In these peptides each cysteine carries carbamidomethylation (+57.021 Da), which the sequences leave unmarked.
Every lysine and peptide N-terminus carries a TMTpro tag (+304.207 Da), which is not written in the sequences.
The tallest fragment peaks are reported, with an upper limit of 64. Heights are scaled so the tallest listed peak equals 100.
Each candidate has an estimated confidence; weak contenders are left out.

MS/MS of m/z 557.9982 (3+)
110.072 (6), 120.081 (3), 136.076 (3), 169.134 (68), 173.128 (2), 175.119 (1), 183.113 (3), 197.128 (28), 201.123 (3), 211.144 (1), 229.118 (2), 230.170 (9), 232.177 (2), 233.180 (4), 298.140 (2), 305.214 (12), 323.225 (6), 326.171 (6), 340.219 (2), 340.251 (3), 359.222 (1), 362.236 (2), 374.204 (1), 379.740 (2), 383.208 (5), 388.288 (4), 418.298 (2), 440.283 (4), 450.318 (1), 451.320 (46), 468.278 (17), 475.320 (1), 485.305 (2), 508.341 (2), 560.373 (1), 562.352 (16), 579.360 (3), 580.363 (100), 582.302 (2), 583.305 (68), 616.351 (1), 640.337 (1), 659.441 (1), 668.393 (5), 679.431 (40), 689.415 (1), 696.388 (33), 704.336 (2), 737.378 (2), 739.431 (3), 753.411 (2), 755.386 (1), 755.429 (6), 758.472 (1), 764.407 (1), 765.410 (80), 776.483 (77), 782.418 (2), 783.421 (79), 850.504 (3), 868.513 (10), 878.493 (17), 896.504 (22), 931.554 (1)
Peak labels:
ion	m/z
y1	451.320
y2	580.363
y3	679.431
y3(2+)	340.219
y4	776.483
b1	468.278
b2	583.305
b3	696.388
b4	783.421
b5	896.504
y2-18	562.352
y4-18	758.472
y4-18(2+)	379.740
b4-18	765.410
b5-18	878.493
a1	440.283
a3	668.393
a4	755.429
a5	868.513
int(PV-28)	169.134
int(IS-28)	173.128
int(IS-18)	183.113
int(PV)	197.128
int(IS)	201.123
int(LP)	211.144
int(DI)	229.118
int(PVE)	326.171
immonium Y	136.076
intact tag	305.214
Sequence: YDISLPVEK
Assignment confidence: high, 99%
Next best: none
Mods: only the fixed ones
Monoisotopic mass: 1670.9740 Da
Precursor error: -0.7 ppm
Share of listed intensity explained: 90%
Cleavages seen: 8 of 8
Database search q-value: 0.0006
Protein match: D-2-hydroxyglutarate dehydrogenase, mitochondrial (D2HGDH, A0A9F5J7K6)
Protein's organism: Python bivittatus
Order taken from the database: none

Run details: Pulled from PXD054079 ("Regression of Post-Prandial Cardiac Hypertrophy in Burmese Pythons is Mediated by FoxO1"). Sample source (organism): Python bivittatus. Sample conditions: material: heart ventricle tissue; mixed: pooled feeding timepoints (TMT multiplex). Proteins were subjected to digestion with trypsin. Source instrument: Q Exactive HF-X. Processing: isotope clusters collapsed and converted to charge 1; other peaks left as measured.